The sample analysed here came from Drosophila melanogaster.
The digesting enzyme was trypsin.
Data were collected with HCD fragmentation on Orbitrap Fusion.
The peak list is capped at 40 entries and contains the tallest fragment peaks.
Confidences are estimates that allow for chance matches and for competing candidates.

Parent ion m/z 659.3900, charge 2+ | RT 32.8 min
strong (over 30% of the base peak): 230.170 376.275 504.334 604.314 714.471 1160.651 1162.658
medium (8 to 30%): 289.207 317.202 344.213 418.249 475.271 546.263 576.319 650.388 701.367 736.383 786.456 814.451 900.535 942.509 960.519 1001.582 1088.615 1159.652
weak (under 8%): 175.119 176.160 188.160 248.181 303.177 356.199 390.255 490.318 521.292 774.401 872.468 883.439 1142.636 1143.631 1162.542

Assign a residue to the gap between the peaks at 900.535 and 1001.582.
The gap is 101.047, which matches threonine (T), residue mass 101.048.

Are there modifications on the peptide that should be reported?
Yes, the peptide carries a TMT 6/10/11-plex tag on the N-terminus and a TMT 6/10/11-plex tag on K8.

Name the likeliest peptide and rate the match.
#1 (+229.16)-STGEPIQK(+229.16), 99%

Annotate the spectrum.
y_1 = 376.275, y_2 = 504.334, y_4 = 714.471, y_6 = 900.535, y_7 = 1001.582, b_1 = 317.202, b_2 = 418.249, b_3 = 475.271, b_4 = 604.314, b_5 = 701.367, b_6 = 814.451, b_7 = 942.509, a_1 = 289.207, a_2 = 390.255, a_4 = 576.319, a_6 = 786.456, prec-H2O^2 = 650.388, cleaved tag = 230.170